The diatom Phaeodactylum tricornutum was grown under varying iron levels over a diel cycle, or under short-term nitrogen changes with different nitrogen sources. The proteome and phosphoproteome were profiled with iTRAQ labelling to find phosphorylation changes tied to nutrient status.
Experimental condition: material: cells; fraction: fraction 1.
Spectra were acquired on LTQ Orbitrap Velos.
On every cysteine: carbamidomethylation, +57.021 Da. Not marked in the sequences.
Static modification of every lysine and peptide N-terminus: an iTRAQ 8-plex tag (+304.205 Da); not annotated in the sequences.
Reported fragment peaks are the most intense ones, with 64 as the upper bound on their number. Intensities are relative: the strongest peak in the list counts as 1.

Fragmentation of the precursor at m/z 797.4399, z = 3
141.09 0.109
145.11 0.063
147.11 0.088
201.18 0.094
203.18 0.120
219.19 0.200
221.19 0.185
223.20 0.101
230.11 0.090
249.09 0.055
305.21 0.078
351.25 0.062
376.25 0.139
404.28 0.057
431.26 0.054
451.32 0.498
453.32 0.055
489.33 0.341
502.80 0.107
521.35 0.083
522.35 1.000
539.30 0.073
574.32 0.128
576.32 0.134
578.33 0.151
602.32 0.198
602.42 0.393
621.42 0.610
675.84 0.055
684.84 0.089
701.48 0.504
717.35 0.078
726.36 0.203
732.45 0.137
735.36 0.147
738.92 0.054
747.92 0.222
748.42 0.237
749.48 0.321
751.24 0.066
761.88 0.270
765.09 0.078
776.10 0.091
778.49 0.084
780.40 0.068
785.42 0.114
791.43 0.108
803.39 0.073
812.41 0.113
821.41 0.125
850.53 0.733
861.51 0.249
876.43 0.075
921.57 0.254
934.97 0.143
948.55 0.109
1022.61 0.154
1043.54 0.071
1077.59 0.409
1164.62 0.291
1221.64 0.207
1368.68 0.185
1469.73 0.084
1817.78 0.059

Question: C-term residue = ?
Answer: K, that is, lysine.

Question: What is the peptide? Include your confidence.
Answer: AIIVCSESGM[Oxidation]TATQVAK (confidence 99%)

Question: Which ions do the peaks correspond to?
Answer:
451.32,y1
522.35,y2
621.42,y3
749.48,y4
850.53,y5
921.57,y6
1022.61,y7
376.25,b1
489.33,b2
602.42,b3
701.48,b4
861.51,b5
948.55,b6
1077.59,b7
1164.62,b8
1221.64,b9
1368.68,b10
1469.73,b11
732.45,y4-NH3
502.80,y7-H2O(2+)
576.32,y8-H2O(2+)
776.10,precursor-CH4SO(3+)
791.43,precursor-H2O(3+)
230.11,int TQ
249.09,int M[Oxidation]T

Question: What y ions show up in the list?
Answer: y1, y2, y3, y4, y5, y6 and y7.

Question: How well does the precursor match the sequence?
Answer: The deviation from the calculated m/z of 797.4342 is +7.2 ppm.